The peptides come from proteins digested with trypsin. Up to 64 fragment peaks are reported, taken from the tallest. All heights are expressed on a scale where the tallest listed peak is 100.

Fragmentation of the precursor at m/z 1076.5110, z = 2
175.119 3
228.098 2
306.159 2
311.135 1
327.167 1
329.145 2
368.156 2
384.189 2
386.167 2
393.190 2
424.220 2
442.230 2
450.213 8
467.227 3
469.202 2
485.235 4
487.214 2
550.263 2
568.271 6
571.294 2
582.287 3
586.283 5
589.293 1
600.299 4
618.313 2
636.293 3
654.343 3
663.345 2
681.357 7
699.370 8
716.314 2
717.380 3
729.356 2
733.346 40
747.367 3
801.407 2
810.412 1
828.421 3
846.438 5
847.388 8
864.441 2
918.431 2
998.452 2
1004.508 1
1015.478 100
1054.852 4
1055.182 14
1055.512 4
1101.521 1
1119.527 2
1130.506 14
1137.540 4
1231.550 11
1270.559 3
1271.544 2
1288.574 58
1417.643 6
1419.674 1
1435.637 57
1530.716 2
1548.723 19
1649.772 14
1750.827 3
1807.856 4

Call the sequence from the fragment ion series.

A precursor at m/z 1076.5110 with charge 2+ means a neutral mass of 2151.007 Da.

y ladder, read from the C-terminal end, beginning with water plus a proton (19.018):
y1 175.119: +156.101 = R
y2 306.159: +131.040 = M
y3 393.190: +87.031 = S
y4 450.213: +57.023 = G
y5 636.293: +186.080 = W
y6 733.346: +97.053 = P
y7 847.388: +114.042 = N
y8 918.431: +71.043 = A
y9 1015.478: +97.047 = P
y10 1130.506: +115.028 = D
y11 1231.550: +101.044 = T
y12 1288.574: +57.024 = G
y13 1435.637: +147.063 = F
y14 1548.723: +113.086 = L/I
y15 1649.772: +101.049 = T
y16 1750.827: +101.055 = T
y17 1807.856: +57.029 = G
Going from the last y ion to the whole peptide (MH+): 344.16 = unidentified residues

Take a proton (1.007) as the start and read the b series from the N-terminus:
b? 717.380: +716.373 = unidentified residues
b? 864.441: +147.061 = F
b? 1137.540: +273.099 = a gap that may be C(+57.02) + L/I, or S + W (this step gives no order)
b? 1419.674: +282.134 = unidentified residues

Sequence with mass gaps: [344.16]GTTLFGTDPANPWGSMR. I and L are not distinguished.

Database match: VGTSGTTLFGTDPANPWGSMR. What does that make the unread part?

344.16 Da is VGTS, whose residues add up to 344.170.
Peptide mass: 2151.006 Da (calculated).

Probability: 0.99
Peaks accounted for: 175.119 -> y1+ | 306.159 -> y2+ | 327.167 -> b4-H2O+ | 384.189 -> b5-H2O+ | 393.190 -> y3+ | 450.213 -> y4+ | 485.235 -> b6-H2O+ | 586.283 -> b7-H2O+ | 636.293 -> y5+ | 699.370 -> b8-H2O+ | 716.314 -> y6-NH3+ | 717.380 -> b8+ | 733.346 -> y6+ | 846.438 -> b9-H2O+ | 847.388 -> y7+ | 864.441 -> b9+ | 918.431 -> y8+ | 1004.508 -> b11-H2O+ | 1015.478 -> y9+ | 1119.527 -> b12-H2O+ | 1130.506 -> y10+ | 1137.540 -> b12+ | 1231.550 -> y11+ | 1270.559 -> y12-H2O+ | 1271.544 -> y12-NH3+ | 1288.574 -> y12+ | 1417.643 -> y13-H2O+ | 1419.674 -> b15+ | 1435.637 -> y13+ | 1530.716 -> y14-H2O+ | 1548.723 -> y14+ | 1649.772 -> y15+ | 1750.827 -> y16+ | 1807.856 -> y17+